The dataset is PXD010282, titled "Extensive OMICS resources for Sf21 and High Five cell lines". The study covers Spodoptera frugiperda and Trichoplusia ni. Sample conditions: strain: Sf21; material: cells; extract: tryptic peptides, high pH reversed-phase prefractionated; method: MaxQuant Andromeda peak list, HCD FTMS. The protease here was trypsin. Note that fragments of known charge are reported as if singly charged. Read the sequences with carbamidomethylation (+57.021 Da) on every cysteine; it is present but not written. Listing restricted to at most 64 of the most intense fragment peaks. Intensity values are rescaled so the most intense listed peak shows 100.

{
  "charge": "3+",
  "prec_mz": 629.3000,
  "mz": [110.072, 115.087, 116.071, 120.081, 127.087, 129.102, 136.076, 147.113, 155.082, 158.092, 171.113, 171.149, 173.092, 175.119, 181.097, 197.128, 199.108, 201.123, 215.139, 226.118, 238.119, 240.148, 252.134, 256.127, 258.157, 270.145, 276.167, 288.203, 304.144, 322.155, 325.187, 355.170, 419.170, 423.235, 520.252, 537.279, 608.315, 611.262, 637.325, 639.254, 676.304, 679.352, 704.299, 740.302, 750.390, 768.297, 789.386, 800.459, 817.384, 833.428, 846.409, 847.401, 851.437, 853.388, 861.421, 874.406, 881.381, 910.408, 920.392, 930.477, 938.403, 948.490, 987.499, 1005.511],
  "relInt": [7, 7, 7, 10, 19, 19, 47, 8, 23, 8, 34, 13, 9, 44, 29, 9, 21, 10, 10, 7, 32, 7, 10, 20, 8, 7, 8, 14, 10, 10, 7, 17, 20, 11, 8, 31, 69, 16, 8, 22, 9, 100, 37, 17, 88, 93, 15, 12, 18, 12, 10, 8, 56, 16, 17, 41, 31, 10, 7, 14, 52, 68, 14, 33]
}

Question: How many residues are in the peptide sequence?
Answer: 17 amino acid residues.

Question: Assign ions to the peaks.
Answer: y6+ (679.352) | b6+ (768.297) | y7+ (750.390) | y5+ (608.315) | y9+ (948.490) | y8+ (851.437) | b8+ (938.403) | imm Y (136.076) | y1+ (175.119) | b8-CH4SO+ (874.406) | b6-CH4SO+ (704.299) | internal-LG (171.113) | y10+ (1005.511) | internal-GPT-H2O (238.119) | b7+ (881.381) | y4+ (537.279) | internal-PT-H2O (181.097) | internal-GP (155.082) | b5+ (639.254) | internal-PT (199.108) | b3+ (419.170) | internal-GPT (256.127) | internal-GP-CO (127.087) | b7-CH4SO+ (817.384) | y16-NH3++ (861.421) | b3-CH4SO+ (355.170) | a6+ (740.302) | a5+ (611.262) | a7+ (853.388) | y10-H2O+ (987.499) | y9-H2O+ (930.477) | y8-H2O+ (833.428) | y3+ (423.235) | internal-PTA-H2O (252.134) | a8+ (910.408) | imm F (120.081) | b2+ (304.144) | internal-TA (173.092) | y4-NH3+ (520.252) | y2-H2O+ (258.157) | y1-NH3+ (158.092) | y2+ (276.167) | b8-H2O+ (920.392) | b2-CH4SO+ (240.148) | internal-PTA (270.145)

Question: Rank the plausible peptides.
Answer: M[Oxidation]RN[Deamidated]GYELGPTAAANFTR
Estimated probability: 98%

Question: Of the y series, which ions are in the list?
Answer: y1, y2, y3, y4, y5, y6, y7, y8, y9 and y10.

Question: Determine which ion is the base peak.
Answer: Peak m/z 679.352 -> y6+: the last 6 residues (AANFTR), charge 1+.